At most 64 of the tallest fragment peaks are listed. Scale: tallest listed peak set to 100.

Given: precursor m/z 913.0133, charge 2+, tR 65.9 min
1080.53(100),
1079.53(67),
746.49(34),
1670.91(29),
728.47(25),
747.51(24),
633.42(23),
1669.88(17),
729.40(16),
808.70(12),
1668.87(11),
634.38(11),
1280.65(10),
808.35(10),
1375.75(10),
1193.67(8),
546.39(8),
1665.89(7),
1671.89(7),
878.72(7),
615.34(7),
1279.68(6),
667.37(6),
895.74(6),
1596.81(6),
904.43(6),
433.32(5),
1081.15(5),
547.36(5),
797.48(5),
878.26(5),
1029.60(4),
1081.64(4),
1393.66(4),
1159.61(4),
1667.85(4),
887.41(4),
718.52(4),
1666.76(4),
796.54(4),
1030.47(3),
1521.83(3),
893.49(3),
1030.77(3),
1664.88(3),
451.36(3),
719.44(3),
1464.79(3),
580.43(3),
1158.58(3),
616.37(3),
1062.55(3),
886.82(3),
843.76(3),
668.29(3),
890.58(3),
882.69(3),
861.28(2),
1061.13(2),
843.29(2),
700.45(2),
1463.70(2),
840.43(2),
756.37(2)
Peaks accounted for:
451.36: y1
546.39: b3
580.43: y2
615.34: b4-H2O
633.42: b4
634.38: b4 13C
667.37: y3
668.29: y3 13C
718.52: a5
728.47: b5-H2O
746.49: b5
796.54: y4
882.69: b7-H2O
1029.60: b8
1030.47: b8 13C
1062.55: y7-NH3
1079.53: y7
1158.58: b9
1279.68: y9
1375.75: y10-NH3
Candidate: (tmtpro)-GALSIPGEESEK(tmtpro)
Probability: 0.99
Mods: a TMTpro tag on the N-terminus and a TMTpro tag on K12
Formula: C67[13C]14H135N15[15N]4O27
Calculated monoisotopic mass: 1824.0126 Da
Precursor mass error: -0.3 ppm
Share of listed intensity explained: 38%
Cleavages seen: 7 of 11
Protein: Hydroxypyruvate isomerase (KY5_6539c, A0A291QJ56)
Protein's organism: Streptomyces formicae
Measured neutral mass: 1824.012 Da
Order not shown by the fragments: G1-L3, P6-E8

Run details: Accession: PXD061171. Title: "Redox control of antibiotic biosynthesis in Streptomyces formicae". In terms of species, the sample is from Streptomyces formicae. Sample conditions: material: whole-cell biomass; medium: SFM agar; time: 5 days growth. Proteins were proteolysed with trypsin. How were the spectra acquired? On Orbitrap Eclipse, using CID. Expect fragment mass errors of up to 0.5 m/z.